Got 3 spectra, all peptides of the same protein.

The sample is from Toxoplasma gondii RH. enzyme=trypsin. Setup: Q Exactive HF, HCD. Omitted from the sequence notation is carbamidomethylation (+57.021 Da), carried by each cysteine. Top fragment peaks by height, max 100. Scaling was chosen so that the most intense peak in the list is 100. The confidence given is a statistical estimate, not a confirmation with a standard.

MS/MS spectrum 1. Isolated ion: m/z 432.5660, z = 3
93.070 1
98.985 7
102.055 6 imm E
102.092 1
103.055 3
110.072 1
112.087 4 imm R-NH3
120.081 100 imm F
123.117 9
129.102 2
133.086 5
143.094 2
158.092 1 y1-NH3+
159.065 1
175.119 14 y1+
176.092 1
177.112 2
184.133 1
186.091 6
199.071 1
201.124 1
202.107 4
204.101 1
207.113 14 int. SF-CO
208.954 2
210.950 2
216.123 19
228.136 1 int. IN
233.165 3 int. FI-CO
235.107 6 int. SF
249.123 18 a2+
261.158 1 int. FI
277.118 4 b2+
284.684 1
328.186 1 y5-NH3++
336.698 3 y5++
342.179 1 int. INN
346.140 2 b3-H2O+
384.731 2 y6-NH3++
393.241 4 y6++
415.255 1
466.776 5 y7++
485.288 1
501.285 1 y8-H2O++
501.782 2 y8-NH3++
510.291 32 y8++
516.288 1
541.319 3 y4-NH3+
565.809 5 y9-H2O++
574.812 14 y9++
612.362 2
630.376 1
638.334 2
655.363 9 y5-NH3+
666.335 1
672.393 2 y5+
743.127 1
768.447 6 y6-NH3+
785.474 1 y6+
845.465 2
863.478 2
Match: FESFINNLRR, confident

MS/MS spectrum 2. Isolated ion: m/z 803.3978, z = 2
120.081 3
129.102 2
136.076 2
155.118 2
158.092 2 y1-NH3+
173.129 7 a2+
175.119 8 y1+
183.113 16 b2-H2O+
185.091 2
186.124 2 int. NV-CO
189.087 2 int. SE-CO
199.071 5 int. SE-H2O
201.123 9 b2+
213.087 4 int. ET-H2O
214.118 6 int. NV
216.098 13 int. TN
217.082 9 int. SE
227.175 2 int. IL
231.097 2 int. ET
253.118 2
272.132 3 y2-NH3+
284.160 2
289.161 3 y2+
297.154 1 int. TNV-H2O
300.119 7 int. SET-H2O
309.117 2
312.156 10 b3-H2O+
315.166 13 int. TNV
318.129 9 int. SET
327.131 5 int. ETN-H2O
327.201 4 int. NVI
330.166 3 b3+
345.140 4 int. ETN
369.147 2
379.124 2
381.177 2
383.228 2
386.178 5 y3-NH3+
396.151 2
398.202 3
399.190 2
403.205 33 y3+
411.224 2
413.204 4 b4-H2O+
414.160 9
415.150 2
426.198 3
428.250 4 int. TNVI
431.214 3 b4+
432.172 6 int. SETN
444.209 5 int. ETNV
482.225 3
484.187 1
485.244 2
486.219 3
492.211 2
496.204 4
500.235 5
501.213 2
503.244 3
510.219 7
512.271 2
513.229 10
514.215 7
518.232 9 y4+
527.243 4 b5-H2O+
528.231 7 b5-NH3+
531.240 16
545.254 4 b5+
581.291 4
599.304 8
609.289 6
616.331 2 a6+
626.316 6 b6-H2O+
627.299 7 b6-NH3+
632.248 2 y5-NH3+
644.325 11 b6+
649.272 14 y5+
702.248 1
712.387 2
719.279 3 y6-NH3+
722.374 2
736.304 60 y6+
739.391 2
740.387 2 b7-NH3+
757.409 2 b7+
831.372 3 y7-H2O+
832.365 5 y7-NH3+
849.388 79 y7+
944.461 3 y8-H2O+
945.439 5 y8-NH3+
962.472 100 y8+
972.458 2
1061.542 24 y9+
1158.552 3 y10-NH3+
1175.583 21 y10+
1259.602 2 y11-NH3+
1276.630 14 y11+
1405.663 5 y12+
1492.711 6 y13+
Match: ISETNVILSMDNNR, confident

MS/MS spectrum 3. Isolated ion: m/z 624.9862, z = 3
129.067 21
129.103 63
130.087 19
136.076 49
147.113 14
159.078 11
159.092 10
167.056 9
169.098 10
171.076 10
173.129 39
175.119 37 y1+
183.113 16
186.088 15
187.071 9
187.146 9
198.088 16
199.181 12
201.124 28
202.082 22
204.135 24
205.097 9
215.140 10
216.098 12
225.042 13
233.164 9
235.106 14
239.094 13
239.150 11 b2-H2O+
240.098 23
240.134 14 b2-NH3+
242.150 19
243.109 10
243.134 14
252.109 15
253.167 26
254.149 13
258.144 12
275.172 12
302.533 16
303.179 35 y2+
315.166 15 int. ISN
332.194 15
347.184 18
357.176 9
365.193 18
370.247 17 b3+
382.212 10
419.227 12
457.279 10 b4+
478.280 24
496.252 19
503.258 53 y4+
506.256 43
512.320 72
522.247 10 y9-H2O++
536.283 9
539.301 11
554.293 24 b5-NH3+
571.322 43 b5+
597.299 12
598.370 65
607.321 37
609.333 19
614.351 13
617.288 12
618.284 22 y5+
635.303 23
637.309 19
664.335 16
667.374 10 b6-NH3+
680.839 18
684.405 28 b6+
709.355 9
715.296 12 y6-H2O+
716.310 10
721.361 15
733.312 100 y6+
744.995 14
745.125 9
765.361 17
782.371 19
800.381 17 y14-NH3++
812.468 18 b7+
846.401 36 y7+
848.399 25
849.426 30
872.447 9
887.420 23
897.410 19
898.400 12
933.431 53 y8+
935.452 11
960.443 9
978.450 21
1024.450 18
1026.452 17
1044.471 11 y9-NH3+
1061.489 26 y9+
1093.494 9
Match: KQISNLQQSIS[+27.9949]DAEQR, fairly confident

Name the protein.
Keratin, type II cytoskeletal 1 (KRT1, P04264, Homo sapiens).

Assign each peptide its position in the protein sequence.
FESFINNLRR (231-240), ISETNVILSMDNNR (330-343), KQISNLQQSISDAEQR (417-432).

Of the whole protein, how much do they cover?
Covered: 40 of 644 residues = 6%.